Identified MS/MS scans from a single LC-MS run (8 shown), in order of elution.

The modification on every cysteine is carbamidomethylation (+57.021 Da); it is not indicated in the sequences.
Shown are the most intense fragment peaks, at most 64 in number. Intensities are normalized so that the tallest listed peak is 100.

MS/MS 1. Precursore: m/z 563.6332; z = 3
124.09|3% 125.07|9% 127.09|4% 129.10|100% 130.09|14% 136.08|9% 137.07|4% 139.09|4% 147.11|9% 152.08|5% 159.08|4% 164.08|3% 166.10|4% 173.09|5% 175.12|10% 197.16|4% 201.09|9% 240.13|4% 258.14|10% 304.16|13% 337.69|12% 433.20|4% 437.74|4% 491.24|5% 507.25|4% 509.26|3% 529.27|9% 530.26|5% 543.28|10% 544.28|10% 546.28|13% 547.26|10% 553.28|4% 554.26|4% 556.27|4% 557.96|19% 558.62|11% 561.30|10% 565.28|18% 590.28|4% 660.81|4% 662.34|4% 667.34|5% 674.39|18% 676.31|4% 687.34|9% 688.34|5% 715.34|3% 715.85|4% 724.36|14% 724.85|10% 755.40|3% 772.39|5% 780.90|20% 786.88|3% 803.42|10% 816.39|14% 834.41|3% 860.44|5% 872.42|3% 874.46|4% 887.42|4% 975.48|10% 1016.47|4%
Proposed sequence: KSAALDTLQSQLEER
ID confidence: 90%
Calculated mass: 1687.8741 Da
Bond coverage: 5 of 14
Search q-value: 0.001
Protein's organism: Mus musculus
Order not shown by the fragments: S2-Q11
What each peak is:
y_1+ 175.12
y_2+ 304.16
y_3+ 433.20
y_9-H2O++ 543.28
y_4+ 546.28
precursor-NH3+++ 557.96
y_14-NH3++ 772.39
y_14++ 780.90
y_7-NH3+ 872.42

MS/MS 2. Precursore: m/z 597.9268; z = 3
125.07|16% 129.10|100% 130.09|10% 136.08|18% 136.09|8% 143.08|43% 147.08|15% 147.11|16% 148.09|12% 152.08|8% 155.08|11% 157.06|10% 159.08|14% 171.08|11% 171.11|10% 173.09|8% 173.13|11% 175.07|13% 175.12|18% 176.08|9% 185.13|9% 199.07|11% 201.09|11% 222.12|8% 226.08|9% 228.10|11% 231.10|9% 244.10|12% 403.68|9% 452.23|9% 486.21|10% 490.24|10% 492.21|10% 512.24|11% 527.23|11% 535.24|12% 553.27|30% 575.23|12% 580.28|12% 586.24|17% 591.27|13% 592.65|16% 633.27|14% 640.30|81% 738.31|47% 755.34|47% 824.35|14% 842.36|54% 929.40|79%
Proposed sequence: AAETASSSSASSDSSQYR
ID confidence: 90%
Calculated mass: 1790.7555 Da
Bond coverage: 6 of 17
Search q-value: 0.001
Protein's organism: Homo sapiens
Order not shown by the fragments: E3-A10, S15-Y17
What each peak is:
b_2-H2O+ 125.07
imm(Y) 136.08
b_2+ 143.08
internal SS-CO 147.08
internal TA-H2O 155.08
internal SS-H2O 157.06
internal AS 159.08
internal TA 173.09
internal SS 175.07
y_1+ 175.12
internal AE 201.09
internal ET 231.10
y_9-NH3++ 492.21
y_4+ 553.27
y_5+ 640.30
y_6-NH3+ 738.31
y_6+ 755.34
y_7-H2O+ 824.35
y_8+ 929.40

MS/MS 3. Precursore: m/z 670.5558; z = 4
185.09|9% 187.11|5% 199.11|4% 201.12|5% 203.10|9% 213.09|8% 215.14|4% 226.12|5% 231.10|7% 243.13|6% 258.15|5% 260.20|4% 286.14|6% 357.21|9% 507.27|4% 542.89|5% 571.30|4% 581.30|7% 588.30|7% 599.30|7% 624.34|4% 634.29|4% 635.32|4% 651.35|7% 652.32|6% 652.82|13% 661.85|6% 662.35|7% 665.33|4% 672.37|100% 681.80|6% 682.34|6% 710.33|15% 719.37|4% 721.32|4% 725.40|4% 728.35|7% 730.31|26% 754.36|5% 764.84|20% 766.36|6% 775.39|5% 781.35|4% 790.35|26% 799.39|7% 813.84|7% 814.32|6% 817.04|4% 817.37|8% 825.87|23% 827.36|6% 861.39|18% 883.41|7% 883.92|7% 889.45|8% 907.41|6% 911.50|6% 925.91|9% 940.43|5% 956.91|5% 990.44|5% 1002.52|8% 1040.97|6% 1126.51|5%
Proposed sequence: ETPTGLTEEAACDEGQRTFGSSAHK
ID confidence: 90%
Calculated mass: 2678.1878 Da
Bond coverage: 10 of 24
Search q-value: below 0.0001
Protein's organism: Homo sapiens
Order not shown by the fragments: E1-T2, P3-L6, G15-K25
What each peak is:
a_2+ 203.10
b_2-H2O+ 213.09
b_2+ 231.10
b_6-H2O+ 581.30
y_11++ 588.30
b_6+ 599.30
y_12++ 652.82
b_7-H2O+ 682.34
y_13++ 710.33
y_14-H2O++ 781.35
y_14++ 790.35
y_23+++ 817.04
y_8-NH3+ 817.37
y_15++ 825.87
y_16++ 861.39
y_17++ 925.91
b_9-H2O+ 940.43
y_18++ 990.44
y_19++ 1040.97

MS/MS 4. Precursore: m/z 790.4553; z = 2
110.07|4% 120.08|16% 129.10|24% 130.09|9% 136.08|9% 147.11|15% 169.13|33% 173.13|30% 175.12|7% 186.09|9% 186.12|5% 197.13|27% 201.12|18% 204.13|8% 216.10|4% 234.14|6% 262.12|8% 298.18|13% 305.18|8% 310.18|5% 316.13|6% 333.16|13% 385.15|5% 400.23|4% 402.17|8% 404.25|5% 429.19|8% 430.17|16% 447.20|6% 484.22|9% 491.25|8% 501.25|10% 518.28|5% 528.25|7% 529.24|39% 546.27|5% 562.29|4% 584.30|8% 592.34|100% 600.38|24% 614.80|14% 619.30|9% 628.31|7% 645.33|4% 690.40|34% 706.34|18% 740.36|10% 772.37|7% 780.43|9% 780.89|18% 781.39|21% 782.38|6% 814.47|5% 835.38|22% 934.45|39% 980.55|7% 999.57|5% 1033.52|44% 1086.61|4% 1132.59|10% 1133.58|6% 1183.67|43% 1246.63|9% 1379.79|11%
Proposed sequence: TVPVPSGKVDPVSLGK
ID confidence: 99%
Calculated mass: 1578.8981 Da
Bond coverage: 9 of 15
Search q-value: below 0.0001
Protein's organism: Homo sapiens
Order not shown by the fragments: T1-V2, S6-K8, V9-D10, P11-V12, S13-L14
What each peak is:
y_1-H2O+ 129.10
y_1-NH3+ 130.09
y_1+ 147.11
a_2+ 173.13
y_2-H2O+ 186.12
b_2+ 201.12
y_2+ 204.13
b_3+ 298.18
y_4+ 404.25
internal PSGKVD 584.30
y_12++ 592.34
y_6+ 600.38
y_14++ 690.40
y_8+ 814.47
b_10+ 980.55
y_11+ 1086.61
y_12+ 1183.67
y_14+ 1379.79

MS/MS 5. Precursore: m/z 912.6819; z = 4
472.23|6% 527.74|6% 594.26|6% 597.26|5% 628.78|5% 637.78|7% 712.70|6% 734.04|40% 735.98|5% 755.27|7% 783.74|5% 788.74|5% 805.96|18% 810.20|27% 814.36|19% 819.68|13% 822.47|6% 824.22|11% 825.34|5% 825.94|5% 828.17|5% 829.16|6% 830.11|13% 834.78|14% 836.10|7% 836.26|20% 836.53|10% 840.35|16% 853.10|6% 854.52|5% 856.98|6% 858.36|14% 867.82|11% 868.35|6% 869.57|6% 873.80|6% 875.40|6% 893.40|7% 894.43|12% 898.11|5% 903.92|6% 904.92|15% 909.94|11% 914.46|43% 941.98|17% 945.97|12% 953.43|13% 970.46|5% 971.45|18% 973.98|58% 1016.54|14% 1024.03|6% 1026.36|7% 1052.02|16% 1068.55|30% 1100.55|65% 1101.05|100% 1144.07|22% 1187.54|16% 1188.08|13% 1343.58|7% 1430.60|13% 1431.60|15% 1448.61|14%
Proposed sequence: SDSHGLSSSLTDSSSPGVGASCRPSSQPIM(ox)SQSLPK
ID confidence: 90%
Calculated mass: 3646.6839 Da
Bond coverage: 11 of 35
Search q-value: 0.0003
Protein's organism: Homo sapiens
Order not shown by the fragments: S1-L6, T11-D12, G17-V18, G19-A20, S21-Q27, P28-K36
What each peak is:
b_11-H2O++ 527.74
b_12++ 594.26
b_6+ 597.26
b_13-H2O++ 628.78
b_13++ 637.78
y_21+++ 734.04
b_9-H2O+ 840.35
b_9+ 858.36
y_16++ 909.94
y_18-CH4SO++ 941.98
b_10-H2O+ 953.43
b_10+ 971.45
y_18++ 973.98
y_9+ 1016.54
y_20++ 1052.02
y_21-CH4SO++ 1068.55
y_21++ 1100.55
y_21++ isotope 1101.05
y_22++ 1144.07
b_12+ 1187.54
b_14-H2O+ 1343.58
b_15-H2O+ 1430.60
b_15-H2O+ isotope 1431.60
b_15+ 1448.61

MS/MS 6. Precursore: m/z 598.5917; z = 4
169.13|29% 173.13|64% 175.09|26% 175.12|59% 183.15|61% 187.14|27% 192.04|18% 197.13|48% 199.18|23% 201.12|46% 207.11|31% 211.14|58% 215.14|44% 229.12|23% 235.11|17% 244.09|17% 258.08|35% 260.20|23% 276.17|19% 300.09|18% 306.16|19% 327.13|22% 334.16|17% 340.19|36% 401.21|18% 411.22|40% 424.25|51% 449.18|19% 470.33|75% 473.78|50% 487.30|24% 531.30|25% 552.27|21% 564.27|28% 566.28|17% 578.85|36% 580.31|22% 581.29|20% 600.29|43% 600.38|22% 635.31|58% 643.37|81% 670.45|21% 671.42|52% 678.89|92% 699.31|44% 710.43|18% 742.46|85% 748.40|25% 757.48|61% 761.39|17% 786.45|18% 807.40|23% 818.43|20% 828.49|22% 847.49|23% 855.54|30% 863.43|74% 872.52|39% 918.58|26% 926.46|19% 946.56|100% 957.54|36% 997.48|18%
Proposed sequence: LRNQVVHVPLEAYDSSLPLIK
ID confidence: 99%
Calculated mass: 2390.3322 Da
Bond coverage: 12 of 20
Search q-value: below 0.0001
Protein's organism: Homo sapiens
Order not shown by the fragments: L1-V6, P9-L10, S16-L17, I20-K21
What each peak is:
y_3++ 187.14
y_2+ 260.20
internal PLE 340.19
internal PLEA 411.22
b_7++ 424.25
y_4+ 470.33
b_8++ 473.78
b_10++ 578.85
b_11++ 643.37
y_6+ 670.45
b_12++ 678.89
b_6+ 710.43
y_7+ 757.48
b_7+ 847.49
y_8+ 872.52
b_8+ 946.56

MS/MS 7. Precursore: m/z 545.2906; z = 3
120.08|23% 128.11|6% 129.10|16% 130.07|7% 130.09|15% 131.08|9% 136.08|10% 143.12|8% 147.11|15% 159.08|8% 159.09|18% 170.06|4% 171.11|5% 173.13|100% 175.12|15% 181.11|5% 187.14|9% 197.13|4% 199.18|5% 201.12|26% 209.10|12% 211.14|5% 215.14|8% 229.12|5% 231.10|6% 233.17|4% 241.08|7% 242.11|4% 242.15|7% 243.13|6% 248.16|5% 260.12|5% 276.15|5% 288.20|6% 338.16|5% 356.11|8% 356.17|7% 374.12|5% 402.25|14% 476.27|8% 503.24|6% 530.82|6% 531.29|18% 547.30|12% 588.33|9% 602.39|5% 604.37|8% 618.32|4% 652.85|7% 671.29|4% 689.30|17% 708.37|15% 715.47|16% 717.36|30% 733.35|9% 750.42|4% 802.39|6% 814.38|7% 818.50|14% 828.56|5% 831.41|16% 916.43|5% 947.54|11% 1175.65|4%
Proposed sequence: SLEEDLETLKSLEK
ID confidence: 99%
Calculated mass: 1632.8458 Da
Bond coverage: 10 of 13
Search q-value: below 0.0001
Protein's organism: Homo sapiens
Order not shown by the fragments: S1-L2, T8-L9, S11-L12
What each peak is:
y_1-H2O+ 129.10
y_1-NH3+ 130.09
y_1+ 147.11
a_2+ 173.13
internal TL-CO 187.14
internal TL-H2O 197.13
b_2+ 201.12
internal TL 215.14
internal DL 229.12
internal ET 231.10
internal LE 243.13
y_2+ 276.15
internal EED-H2O 356.11
internal EED 374.12
y_4+ 476.27
y_9++ 530.82
y_10++ 588.33
y_5+ 604.37
y_11++ 652.85
y_12-H2O++ 708.37
y_12++ 717.36
y_7+ 818.50
y_8+ 947.54
y_10+ 1175.65
Looks chimeric with: HAFFEGLNWENIR (3+), giving y_1+ 175.12, b_2+ 209.10, y_2+ 288.20, b_3+ 356.17, y_3+ 402.25, b_4+ 503.24, y_4+ 531.29, b_6+ 689.30, b_7+ 802.39, y_6+ 831.41, b_8+ 916.43

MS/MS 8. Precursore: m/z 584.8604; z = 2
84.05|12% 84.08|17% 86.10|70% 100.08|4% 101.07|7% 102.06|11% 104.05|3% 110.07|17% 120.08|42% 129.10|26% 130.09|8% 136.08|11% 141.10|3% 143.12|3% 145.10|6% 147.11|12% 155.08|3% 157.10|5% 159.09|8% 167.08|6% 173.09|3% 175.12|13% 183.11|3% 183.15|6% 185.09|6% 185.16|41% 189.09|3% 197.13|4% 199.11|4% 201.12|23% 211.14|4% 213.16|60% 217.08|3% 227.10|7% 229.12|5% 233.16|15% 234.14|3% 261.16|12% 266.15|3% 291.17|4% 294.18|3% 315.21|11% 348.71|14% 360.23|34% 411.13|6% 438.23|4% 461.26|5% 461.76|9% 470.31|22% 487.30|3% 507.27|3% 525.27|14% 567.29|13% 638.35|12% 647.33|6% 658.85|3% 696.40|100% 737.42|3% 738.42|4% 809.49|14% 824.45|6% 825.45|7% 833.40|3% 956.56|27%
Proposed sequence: VLFLPEPVVR
ID confidence: 99%
Calculated mass: 1167.7016 Da
Bond coverage: 5 of 9
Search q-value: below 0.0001
Protein's organism: Homo sapiens
Order not shown by the fragments: V1-L2, P5-E6, P7-V9
What each peak is:
imm(E-H2O) 84.05
imm(L/I) 86.10
imm(E) 102.06
imm(F) 120.08
y_1+ 175.12
internal LP-CO 183.15
a_2+ 185.16
internal PV 197.13
internal PE-CO 199.11
internal LP 211.14
b_2+ 213.16
internal PE 227.10
internal LF-CO 233.16
internal LF 261.16
y_6++ 348.71
b_3+ 360.23
y_4+ 470.31
y_6+ 696.40
y_7+ 809.49
y_8+ 956.56

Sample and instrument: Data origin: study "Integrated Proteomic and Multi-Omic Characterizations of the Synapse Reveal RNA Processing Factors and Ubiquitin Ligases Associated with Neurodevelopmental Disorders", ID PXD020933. The study covers Homo sapiens and Mus musculus. PSD fractionation (sucrose/Triton/deoxycholate) or antibody immunoprecipitation from cortex lysate; SDS-PAGE, gel slices trypsin-digested, peptides extracted, stage-tip desalting; nanoLC (EASY-nLC1200) on Q Exactive Plus Orbitrap. Sample details: strain: hiPSC-derived induced neurons; material: induced neurons; time: 3 weeks; extract: postsynaptic density fraction. Proteolysis was carried out with trypsin. Dissociation method: HCD.